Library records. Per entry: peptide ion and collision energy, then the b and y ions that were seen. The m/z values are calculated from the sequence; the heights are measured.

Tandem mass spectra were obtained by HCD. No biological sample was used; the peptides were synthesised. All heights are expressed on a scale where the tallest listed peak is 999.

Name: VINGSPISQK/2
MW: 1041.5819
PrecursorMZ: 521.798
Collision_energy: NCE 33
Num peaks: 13
147.113 170 y1
213.160 247 b2
275.171 61 y2
286.674 27 y5^2
327.203 47 b3
362.203 363 y3
384.224 10 b4
475.287 28 y4
572.340 607 y5
659.372 108 y6
716.394 298 y7
830.437 999 y8
943.521 95 y9

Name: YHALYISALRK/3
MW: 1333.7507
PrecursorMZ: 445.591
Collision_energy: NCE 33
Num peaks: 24
147.113 18 y1
208.653 10 y3^2
244.171 43 y4^2
287.687 120 y5^2
301.130 288 b2
303.214 36 y2
324.661 3 b5^2
344.229 26 y6^2
372.167 298 b3
416.298 155 y3
424.719 4 b7^2
425.761 31 y7^2
482.303 9 y8^2
485.251 396 b4
487.335 261 y4
517.821 30 y9^2
574.367 999 y5
586.351 33 y10^2
648.314 326 b5
687.451 132 y6
761.398 29 b6
850.515 58 y7
963.599 16 y8
1034.636 10 y9

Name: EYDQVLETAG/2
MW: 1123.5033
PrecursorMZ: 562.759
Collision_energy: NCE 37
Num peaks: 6
147.076 999 y2
248.124 197 y3
293.113 166 b2
536.199 343 b4
635.267 425 b5
748.351 45 b6

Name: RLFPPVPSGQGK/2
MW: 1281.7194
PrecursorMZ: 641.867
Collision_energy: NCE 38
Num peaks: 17
147.113 224 y1
204.134 548 y2
270.192 110 b2
332.193 59 y3
389.214 220 y4
417.261 666 b3
476.246 164 y5
514.314 74 b4
573.299 697 y6
611.366 176 b5
672.367 37 y7
710.435 999 b6
769.420 63 y8
894.520 97 b8
951.541 244 b9
1079.600 115 b10
1136.621 61 b11

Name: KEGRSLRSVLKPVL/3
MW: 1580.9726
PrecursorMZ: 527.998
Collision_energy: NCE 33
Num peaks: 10
132.102 492 y1
231.170 24 y2
328.223 222 y3
378.255 20 y7^2
456.318 182 y4
471.267 33 b4
563.838 158 b10^2
627.886 999 b11^2
671.383 51 b6
725.946 66 b13^2

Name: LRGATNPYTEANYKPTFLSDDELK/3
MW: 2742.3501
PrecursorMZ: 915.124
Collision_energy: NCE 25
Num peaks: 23
147.113 307 y1
260.197 248 y2
389.239 115 y3
487.756 78 b9^2
504.266 195 y4
552.278 117 b10^2
587.796 172 b11^2
644.818 89 b12^2
646.840 130 y11^2
706.325 95 y6
726.349 157 b13^2
785.393 100 y13^2
819.409 103 y7
820.912 87 y14^2
873.458 104 b8
974.505 208 b9
1103.548 237 b10
1120.553 252 b20^2
1164.578 999 y10
1178.066 130 b21^2
1288.628 203 b12
1299.130 151 b23^2
1451.691 178 b13

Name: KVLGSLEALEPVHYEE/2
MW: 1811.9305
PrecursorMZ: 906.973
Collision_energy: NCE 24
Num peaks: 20
148.060 65 y1
341.255 109 b3
440.166 68 y3
485.308 89 b5
577.225 470 y4
598.392 145 b6
687.393 779 b13^2
727.435 144 b7
768.925 843 b14^2
773.346 704 y6
798.472 147 b8
833.446 999 b15^2
902.389 197 y7
911.556 293 b9
1015.473 134 y8
1040.599 463 b10
1086.510 205 y9
1215.553 146 y10
1236.720 284 b12
1472.690 130 y13

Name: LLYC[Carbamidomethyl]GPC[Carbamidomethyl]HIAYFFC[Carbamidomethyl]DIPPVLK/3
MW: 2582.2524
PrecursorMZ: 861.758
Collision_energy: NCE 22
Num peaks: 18
147.113 115 y1
227.175 232 b2
260.197 221 y2
544.794 167 y9^2
553.371 981 y5
593.281 208 b10^2
674.812 264 b11^2
748.347 426 b12^2
781.482 249 y7
941.512 746 y8
959.410 869 b15^2
1015.952 724 b16^2
1017.502 732 y17^2
1088.581 477 y9
1097.518 629 y18^2
1114.517 181 b9
1179.049 999 y19^2
1185.554 243 b10

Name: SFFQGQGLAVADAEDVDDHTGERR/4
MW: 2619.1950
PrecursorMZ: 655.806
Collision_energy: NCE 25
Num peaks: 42
166.114 3 y2^2
175.119 13 y1
235.108 176 b2
331.220 15 y2
378.199 62 y6^2
382.176 57 b3
435.712 41 y7^2
443.532 3 y11^3
467.211 43 y12^3
493.226 23 y8^2
505.554 20 y13^3
510.235 46 b4
517.284 4 y4
529.233 88 y14^3
542.760 57 y9^2
562.256 100 y15^3
567.256 14 b5
585.935 37 y16^3
600.274 108 y10^2
618.332 3 y5
623.629 4 y17^3
664.795 160 y11^2
685.323 18 y19^3
695.315 27 b6
700.313 228 y12^2
704.330 25 y20^3
747.016 33 y21^3
752.336 102 b7
755.391 49 y6
757.827 532 y13^2
793.346 999 y14^2
796.039 88 y22^3
842.880 265 y15^2
865.420 66 b8
870.418 20 y7
878.398 259 y16^2
934.940 16 y17^2
936.457 139 b9
963.451 57 y18^2
1027.480 6 y19^2
1035.526 20 b10
1055.991 48 y20^2

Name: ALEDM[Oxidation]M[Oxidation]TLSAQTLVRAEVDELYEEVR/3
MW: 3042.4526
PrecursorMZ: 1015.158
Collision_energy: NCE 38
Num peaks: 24
175.119 557 y1
185.128 473 b2
274.187 746 y2
314.171 58 b3
403.230 210 y3
429.198 91 b4
532.273 89 y4
576.233 48 b5
695.336 134 y5
754.373 69 y12^2
803.907 75 y13^2
808.420 214 y6
860.449 101 y14^2
910.973 177 y15^2
937.463 633 y7
975.002 202 y16^2
1010.521 347 y17^2
1052.490 151 y8
1054.037 999 y18^2
1110.579 459 y19^2
1151.558 124 y9
1161.103 411 y20^2
1280.600 72 y10
1351.638 169 y11

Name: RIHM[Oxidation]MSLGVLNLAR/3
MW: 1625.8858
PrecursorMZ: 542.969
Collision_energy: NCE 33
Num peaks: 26
175.119 419 y1
204.129 114 b3^2
246.156 53 y2
270.192 33 b2
277.647 492 b4^2
343.167 173 b5^2
359.240 118 y3
386.683 548 b6^2
407.251 294 b3
443.225 100 b7^2
471.736 369 b8^2
473.283 418 y4
521.270 54 b9^2
554.287 109 b4
577.812 41 b10^2
586.367 613 y5
610.828 35 y11^2
685.436 170 y6
691.376 82 b12^2
742.457 999 y7
772.359 107 b6
855.541 262 y8
942.465 90 b8
942.573 148 y9
1041.533 54 b9
1073.614 45 y10